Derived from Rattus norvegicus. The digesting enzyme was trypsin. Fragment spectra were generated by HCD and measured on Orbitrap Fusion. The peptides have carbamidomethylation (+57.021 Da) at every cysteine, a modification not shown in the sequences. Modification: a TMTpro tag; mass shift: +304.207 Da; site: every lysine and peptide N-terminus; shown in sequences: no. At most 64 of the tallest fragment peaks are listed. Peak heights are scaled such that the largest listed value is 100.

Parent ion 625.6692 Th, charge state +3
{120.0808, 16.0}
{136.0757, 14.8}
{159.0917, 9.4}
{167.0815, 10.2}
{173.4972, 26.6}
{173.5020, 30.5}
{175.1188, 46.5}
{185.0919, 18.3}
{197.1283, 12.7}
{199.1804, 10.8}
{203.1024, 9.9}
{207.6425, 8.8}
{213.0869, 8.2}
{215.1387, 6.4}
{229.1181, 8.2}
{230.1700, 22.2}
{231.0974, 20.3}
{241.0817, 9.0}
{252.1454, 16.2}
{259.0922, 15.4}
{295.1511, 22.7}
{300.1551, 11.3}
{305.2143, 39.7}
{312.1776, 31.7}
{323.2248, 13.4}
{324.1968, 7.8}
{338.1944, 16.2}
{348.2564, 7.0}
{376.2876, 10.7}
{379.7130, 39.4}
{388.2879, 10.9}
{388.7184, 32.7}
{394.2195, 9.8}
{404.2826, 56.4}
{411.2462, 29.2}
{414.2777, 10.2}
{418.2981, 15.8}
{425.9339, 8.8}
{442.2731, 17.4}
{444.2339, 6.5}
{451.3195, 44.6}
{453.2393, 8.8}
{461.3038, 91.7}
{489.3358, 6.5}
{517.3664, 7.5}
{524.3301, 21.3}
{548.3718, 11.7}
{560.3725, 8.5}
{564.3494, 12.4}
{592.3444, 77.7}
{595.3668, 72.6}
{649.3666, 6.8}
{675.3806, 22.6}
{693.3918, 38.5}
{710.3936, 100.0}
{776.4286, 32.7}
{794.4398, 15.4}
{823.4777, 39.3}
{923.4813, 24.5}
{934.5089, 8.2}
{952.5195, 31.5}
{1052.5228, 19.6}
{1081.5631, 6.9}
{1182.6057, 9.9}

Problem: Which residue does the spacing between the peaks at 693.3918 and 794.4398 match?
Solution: The gap equals 101.0480 and corresponds to threonine (T), which has a residue mass of 101.0477.

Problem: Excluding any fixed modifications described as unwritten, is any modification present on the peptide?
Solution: No, none.

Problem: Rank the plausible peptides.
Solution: VGMTTEEIDALVHR (prob. 99%)

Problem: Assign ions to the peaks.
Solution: y_1 (175.1188) | TT-18 internal (185.0919) | TT internal (203.1024) | TE-18 internal (213.0869) | ID internal (229.1181) | TE internal (231.0974) | EE-18 internal (241.0817) | EE internal (259.0922) | y_2-17 (295.1511) | IDA internal (300.1551) | tag ion (305.2143) | y_2 (312.1776) | a_1 (376.2876) | y_3-17 (394.2195) | b_1 (404.2826) | y_3 (411.2462) | b_2 (461.3038) | y_4 (524.3301) | a_3 (564.3494) | b_3 (592.3444) | y_5 (595.3668) | b_4-18 (675.3806) | b_4 (693.3918) | y_6 (710.3936) | b_5-18 (776.4286) | b_5 (794.4398) | y_7 (823.4777) | b_6 (923.4813) | y_8-18 (934.5089) | y_8 (952.5195) | b_7 (1052.5228) | y_9 (1081.5631) | y_10 (1182.6057)